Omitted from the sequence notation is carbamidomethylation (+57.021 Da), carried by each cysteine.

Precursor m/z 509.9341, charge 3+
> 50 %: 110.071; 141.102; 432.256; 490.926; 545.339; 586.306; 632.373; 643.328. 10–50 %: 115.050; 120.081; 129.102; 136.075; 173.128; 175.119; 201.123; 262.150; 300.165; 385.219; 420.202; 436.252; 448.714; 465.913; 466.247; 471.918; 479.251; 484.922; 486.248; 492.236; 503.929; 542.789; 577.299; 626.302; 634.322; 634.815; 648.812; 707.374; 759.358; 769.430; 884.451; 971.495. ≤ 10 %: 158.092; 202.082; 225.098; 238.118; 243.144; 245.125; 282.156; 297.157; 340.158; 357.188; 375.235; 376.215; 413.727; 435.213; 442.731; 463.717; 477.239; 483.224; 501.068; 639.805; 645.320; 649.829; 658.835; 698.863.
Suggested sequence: K[+114.0429]NSLSDHSLGISR - very strong, 99%
Monoisotopic mass: 1526.7801 Da | Explained intensity: 59% | Backbone bonds with an ion: 12 of 12 | Protein match: DNA-binding protein inhibitor ID-2 (Id2, P41136) | Taxon: Mus musculus | Neutral mass: 1526.780 Da | Order not shown by the fragments: none
Fragment assignments:
- y6, 632.373
- immonium H, 110.071
- y11++, 586.306
- y4, 432.256
- y12++, 643.328
- y5, 545.339
- y7++, 385.219
- y11-H2O++, 577.299
- y9++, 486.248
- y9, 971.495
- y7, 769.430
- y10++, 542.789
- y1, 175.119
- y12-NH3++, 634.815
- SL-CO internal, 173.128
- y12-H2O++, 634.322
- precursor-H2O+++, 503.929
- y8, 884.451
- SL internal, 201.123
- y2, 262.150
- b7++, 448.714
- b6, 759.358
- y8++, 442.731
- y3, 375.235
- HS internal, 225.098
- b8-H2O++, 483.224
- b2, 357.188
- y7-H2O++, 376.215
- NS internal, 202.082
- y9-H2O++, 477.239
- y2-NH3, 245.125
- y1-NH3, 158.092
- b2-NH3, 340.158

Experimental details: Sample from Mus musculus. Conditions of this sample: material: macrophages; treatment: lipopolysaccharide; extract: K-ε-GG ubiquitin remnant peptide enrichment. Digestion of the proteins employed trypsin. The measurements used Q Exactive as the mass spectrometer and HCD for fragmentation.